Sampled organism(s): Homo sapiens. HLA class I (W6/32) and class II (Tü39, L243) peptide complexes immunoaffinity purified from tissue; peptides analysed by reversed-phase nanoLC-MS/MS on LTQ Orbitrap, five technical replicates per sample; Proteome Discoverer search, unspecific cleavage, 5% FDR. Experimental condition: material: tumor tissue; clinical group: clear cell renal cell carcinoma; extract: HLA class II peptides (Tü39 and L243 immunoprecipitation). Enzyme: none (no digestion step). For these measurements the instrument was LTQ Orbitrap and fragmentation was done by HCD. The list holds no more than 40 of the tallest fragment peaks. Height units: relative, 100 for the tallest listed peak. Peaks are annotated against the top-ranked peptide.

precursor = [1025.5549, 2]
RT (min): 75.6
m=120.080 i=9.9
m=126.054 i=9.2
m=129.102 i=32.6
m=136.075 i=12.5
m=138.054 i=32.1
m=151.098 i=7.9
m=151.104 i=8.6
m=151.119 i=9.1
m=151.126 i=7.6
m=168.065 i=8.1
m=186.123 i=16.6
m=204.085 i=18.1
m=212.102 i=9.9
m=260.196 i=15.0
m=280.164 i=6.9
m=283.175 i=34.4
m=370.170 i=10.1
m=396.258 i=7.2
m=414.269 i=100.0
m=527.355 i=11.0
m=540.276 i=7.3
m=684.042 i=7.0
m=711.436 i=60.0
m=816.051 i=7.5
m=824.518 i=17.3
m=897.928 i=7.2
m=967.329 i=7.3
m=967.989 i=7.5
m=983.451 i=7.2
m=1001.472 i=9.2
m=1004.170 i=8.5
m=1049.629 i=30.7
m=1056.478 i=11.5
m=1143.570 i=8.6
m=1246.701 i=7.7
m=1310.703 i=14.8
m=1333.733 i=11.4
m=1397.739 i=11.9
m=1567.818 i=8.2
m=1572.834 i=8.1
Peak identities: 186.123 is internal-GK, 212.102 is internal-PN, 260.196 is y2, 283.175 is internal-PGK, 370.170 is internal-GPNT, 396.258 is y4-H2O, 414.269 is y4, 527.355 is y5, 540.276 is b6, 711.436 is y7, 824.518 is y8, 983.451 is b11-H2O, 1001.472 is b11, 1049.629 is y11, 1246.701 is y14-CH4SO, 1310.703 is y14, 1333.733 is y15-CH4SO, 1397.739 is y15, 1572.834 is b18-CH4SO
Shortlist:
#1 LGPNTGLSGGM(+15.99)PGALPSLPGKI, probability 90%
Modifications: oxidation on M11 | Chemical formula: C90H152N24O28S | Theoretical neutral mass: 2049.0929 Da | Explained intensity: 62% | Bonds covered: 9 of 21 | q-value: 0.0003 | Organism: Homo sapiens | Measured neutral mass: 2049.095 Da